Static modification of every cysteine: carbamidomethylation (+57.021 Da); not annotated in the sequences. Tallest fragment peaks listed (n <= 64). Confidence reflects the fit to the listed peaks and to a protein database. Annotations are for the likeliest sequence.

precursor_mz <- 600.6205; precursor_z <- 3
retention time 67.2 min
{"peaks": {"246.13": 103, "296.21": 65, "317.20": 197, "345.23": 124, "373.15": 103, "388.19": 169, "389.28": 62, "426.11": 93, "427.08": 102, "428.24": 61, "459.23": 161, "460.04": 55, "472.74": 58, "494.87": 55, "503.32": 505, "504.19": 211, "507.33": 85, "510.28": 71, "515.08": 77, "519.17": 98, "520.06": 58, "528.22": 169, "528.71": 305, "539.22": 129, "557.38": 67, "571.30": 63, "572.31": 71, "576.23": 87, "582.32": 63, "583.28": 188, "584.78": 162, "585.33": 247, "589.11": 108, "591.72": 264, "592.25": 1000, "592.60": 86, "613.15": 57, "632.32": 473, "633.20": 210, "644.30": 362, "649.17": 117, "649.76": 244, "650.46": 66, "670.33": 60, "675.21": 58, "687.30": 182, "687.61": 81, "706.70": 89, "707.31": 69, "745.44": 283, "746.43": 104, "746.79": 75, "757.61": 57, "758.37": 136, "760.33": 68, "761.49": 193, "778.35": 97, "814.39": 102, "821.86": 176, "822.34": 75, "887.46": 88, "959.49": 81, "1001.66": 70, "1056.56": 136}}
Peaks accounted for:
y2	246.13
y3	317.20
y4	388.19
y4 isotope	389.28
y5	503.32
y5 isotope	504.19
b9++	528.71
b10++	584.78
y6	632.32
y6 isotope	633.20
b12++	706.70
y7	745.44
y7 isotope	746.43
b14++	778.35
b7	814.39
Peptide: ASYEHPELQLEDAAAR
Estimated confidence: confident
Formula: C77H118N22O28
Calculated mass: 1798.8486 Da
Precursor error: -5.0 ppm
Share of listed intensity explained: 33%

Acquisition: Sample: Prymnesium parvum. Bottom-up label-free proteomics of the haptophyte alga Prymnesium parvum strain 12B1, aimed at finding tryptic peptides that confirm expression of the putative giant PKZILLA polyketide synthase proteins. One cell pellet was digested and injected three times as technical replicates. Conditions of this sample: strain: 12B1; material: lyophilized cell pellet; extract: tryptic peptides (urea/SDS lysate). The protein sample was treated with trypsin for digestion. How were the spectra acquired? On Orbitrap Fusion, using CID. Fragment m/z values are accurate only to about 0.5.